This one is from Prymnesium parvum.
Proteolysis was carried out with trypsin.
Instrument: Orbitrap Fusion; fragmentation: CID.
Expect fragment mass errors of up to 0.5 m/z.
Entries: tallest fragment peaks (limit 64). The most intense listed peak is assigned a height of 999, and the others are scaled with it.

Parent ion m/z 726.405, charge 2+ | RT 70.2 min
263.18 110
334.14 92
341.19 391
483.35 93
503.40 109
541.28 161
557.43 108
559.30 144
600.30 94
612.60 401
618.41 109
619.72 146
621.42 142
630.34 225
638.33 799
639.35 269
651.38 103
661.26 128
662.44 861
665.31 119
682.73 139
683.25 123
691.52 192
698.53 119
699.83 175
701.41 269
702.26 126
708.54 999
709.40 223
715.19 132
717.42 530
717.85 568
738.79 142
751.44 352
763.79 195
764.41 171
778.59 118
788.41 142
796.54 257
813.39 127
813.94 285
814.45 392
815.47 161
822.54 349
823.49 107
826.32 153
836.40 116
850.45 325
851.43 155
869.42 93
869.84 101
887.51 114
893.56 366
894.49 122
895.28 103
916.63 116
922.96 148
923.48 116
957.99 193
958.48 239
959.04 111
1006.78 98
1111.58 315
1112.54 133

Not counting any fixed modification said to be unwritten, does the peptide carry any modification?
No modifications to list.

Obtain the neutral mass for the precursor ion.
1450.795 Da, obtained as 2 × (m/z − 1.00728).

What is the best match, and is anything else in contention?
TTAATLAALPAEPPK
Estimated confidence: almost certain, 99%
Other possibilities: none

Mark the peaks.
638.33	y6
717.85	p-18(2+)
814.45	b9
341.19	y3
893.56	y9
751.44	y7
822.54	y8
1111.58	b12
639.35	y6 isotope
701.41	b8
796.54	b9-18
630.34	b7
541.28	y5 or b6-18
815.47	b9 isotope
559.30	b6
1112.54	b12 isotope
702.26	b8 isotope
894.49	y9 isotope
823.49	y8 isotope